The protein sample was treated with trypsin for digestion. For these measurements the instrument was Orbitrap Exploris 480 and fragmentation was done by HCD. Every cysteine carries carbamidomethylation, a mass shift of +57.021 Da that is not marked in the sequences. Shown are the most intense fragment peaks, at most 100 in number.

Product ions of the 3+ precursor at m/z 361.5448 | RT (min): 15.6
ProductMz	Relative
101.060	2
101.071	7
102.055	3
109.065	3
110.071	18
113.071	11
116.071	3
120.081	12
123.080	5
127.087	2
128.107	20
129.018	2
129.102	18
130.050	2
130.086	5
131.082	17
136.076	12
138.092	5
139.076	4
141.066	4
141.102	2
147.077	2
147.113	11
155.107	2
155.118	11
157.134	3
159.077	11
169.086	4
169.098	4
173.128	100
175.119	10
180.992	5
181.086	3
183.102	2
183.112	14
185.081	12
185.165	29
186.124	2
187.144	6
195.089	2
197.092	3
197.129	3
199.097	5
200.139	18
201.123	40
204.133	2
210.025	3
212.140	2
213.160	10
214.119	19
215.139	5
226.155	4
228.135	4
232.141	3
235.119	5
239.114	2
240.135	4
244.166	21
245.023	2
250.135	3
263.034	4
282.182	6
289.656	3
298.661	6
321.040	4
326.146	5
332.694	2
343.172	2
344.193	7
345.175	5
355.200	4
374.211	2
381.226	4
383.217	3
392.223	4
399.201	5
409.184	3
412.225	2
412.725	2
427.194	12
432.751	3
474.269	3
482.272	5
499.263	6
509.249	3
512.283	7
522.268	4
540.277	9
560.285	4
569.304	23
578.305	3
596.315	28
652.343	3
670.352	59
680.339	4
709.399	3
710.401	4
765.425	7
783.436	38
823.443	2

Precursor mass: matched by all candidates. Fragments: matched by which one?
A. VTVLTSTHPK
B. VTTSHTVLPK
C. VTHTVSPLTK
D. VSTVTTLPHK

The peptide is VTVLTSTHPK (A).

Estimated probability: 0.99
Peak annotations:
147.113 → y1
244.166 → y2
381.226 → y3
482.272 → y4
569.304 → y5
670.352 → y6
783.436 → y7
392.223 → y7^2
201.123 → b2
129.102 → y1-H2O
130.086 → y1-NH3
226.155 → y2-H2O
652.343 → y6-H2O
765.425 → y7-H2O
383.217 → y7-H2O^2
432.751 → y8-H2O^2
183.112 → b2-H2O
282.182 → b3-H2O
173.128 → a2
185.165 → internal-VL-CO
187.144 → internal-LT-CO
197.129 → internal-LT-H2O
213.160 → internal-VL
215.139 → internal-LT
235.119 → internal-HP
239.114 → internal-TH
326.146 → internal-STH
427.194 → internal-TSTH
110.071 → imm. H
Likely co-fragmented peptide: GTVNLPHGTGK, 3+, precursor 360.86. Ions: b2 159.077, y2 204.133, y5 499.263, y6 596.315, y7 709.399, y8 823.443